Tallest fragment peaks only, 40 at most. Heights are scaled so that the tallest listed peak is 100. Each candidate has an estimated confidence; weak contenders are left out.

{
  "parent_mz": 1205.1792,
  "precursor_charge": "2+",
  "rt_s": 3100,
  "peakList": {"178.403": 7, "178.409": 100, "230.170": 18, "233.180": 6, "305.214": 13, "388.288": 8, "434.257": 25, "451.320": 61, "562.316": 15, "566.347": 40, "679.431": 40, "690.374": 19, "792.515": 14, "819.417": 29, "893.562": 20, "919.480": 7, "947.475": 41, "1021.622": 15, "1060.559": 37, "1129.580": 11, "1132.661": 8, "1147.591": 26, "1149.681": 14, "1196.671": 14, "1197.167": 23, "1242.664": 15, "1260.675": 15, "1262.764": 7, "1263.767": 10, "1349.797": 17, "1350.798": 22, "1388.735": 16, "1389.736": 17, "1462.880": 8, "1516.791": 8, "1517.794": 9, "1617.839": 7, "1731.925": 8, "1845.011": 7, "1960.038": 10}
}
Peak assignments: 305.214 = whole tag, 434.257 = b1, 451.320 = y1, 562.316 = b2, 566.347 = y2, 679.431 = y3, 690.374 = b3, 792.515 = y4, 819.417 = b4, 893.562 = y5, 919.480 = a5, 947.475 = b5, 1021.622 = y6, 1060.559 = b6, 1129.580 = b7-H2O, 1132.661 = y7-NH3, 1147.591 = b7, 1149.681 = y7, 1196.671 = parent-NH3^2+, 1197.167 = parent-NH3^2+ isotope, 1242.664 = b8-H2O, 1260.675 = b8, 1262.764 = y8, 1263.767 = y8 isotope, 1349.797 = y9, 1350.798 = y9 isotope, 1388.735 = b9, 1389.736 = b9 isotope, 1462.880 = y10, 1516.791 = b10, 1517.794 = b10 isotope, 1617.839 = b11
Suggested sequence: [TMTpro]-EQQEQLSLQQTIIDK[TMTpro] (prob. 99%)
Modified residues: a TMTpro tag on the N-terminus and a TMTpro tag on K15 | Elemental formula: C92[13C]14H179N23[15N]4O35 | Theoretical neutral mass: 2408.3408 Da | Error: +1.3 ppm | Matched intensity: 79% | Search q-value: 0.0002 | Source protein: TRAF family member-associated NF-kappa-B activator (TANK, Q92844) | Residues: 43-57 | Species: Homo sapiens | Precursor neutral mass: 2408.344 Da

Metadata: The biological source of the sample is Homo sapiens. The sample: strain: HCT116; material: cell lysate; extract: soluble fraction after 48-58 °C heat gradient; multiplexed treatments: water control, O-acetyl-ADP-ribose, ADP-ribose, nicotinamide, NAD, AMP (1 mM each). The digest was prepared with trypsin. For these measurements the instrument was Orbitrap Fusion Lumos and fragmentation was done by HCD.